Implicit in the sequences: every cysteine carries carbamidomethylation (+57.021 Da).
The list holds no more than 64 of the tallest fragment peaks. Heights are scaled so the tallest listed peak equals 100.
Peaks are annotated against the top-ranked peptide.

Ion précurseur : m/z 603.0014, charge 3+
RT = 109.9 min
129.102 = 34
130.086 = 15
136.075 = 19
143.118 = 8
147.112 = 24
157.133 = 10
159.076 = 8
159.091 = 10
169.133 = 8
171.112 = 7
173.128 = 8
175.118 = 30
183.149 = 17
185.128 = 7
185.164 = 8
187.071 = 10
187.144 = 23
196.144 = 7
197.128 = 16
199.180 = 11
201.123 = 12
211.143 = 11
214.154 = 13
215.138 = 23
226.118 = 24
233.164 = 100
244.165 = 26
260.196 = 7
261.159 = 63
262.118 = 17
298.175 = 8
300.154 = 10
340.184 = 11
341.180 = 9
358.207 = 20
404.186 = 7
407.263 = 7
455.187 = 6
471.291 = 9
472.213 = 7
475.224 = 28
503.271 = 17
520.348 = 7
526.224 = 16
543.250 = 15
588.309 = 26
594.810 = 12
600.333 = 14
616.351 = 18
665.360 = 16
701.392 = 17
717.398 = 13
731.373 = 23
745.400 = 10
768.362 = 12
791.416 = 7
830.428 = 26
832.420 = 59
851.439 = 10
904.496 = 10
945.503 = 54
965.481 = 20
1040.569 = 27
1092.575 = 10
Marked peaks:
147.112	y1
260.196	y2
407.263	y3
520.348	y4
503.271	b4
616.351	b5
745.400	b6
832.420	b7
129.102	y1-H2O
130.086	y1-NH3
717.398	a6
Potential peptides:
#1 RFQALESGANNVIFIK (90%)
Elemental formula: C82H131N23O23
Monoisotopic mass: 1805.9788 Da
Precursor mass error: +2.0 ppm
Explained intensity: 19%
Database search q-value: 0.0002
Residues the ladder does not order: R1-A4, G8-V12

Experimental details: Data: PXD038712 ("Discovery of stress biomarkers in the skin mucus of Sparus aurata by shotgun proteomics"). The sample under study is from Sparus aurata. The peptides result from digestion with trypsin. Source instrument: Q Exactive.